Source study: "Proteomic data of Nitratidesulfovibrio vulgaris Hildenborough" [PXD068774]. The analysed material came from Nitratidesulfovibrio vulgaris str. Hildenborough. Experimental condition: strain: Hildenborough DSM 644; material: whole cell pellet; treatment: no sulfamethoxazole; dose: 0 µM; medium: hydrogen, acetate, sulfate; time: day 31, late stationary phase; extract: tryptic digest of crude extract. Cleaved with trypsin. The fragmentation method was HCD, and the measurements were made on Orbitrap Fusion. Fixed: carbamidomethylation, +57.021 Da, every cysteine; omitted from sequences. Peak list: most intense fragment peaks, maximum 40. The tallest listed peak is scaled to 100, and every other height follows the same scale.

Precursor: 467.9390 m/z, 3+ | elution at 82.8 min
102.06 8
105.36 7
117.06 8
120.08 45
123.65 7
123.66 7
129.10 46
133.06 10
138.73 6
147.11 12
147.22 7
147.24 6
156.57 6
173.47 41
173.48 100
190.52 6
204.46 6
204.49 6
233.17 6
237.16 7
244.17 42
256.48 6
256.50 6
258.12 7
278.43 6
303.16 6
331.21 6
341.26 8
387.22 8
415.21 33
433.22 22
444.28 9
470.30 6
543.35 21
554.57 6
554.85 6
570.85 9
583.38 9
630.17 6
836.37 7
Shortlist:
1) KLVELEM[+15.9949]VSLPK, 99%
Chemical formula: C63H112N14O19S
Calculated monoisotopic mass: 1400.7949 Da
Precursor error: +0.2 ppm
Stretches of unproven order: K1-V3, E6-M7, S9-L10
Fragment ions: {"y1 +K": 147.11, "y2 +P": 244.17, "y4 +SL": 444.28, "y5 +V": 543.35, "b3 +KLV": 341.26, "b4 +E": 470.30, "b5 +L": 583.38, "y1-H2O": 129.10, "imm E": 102.06}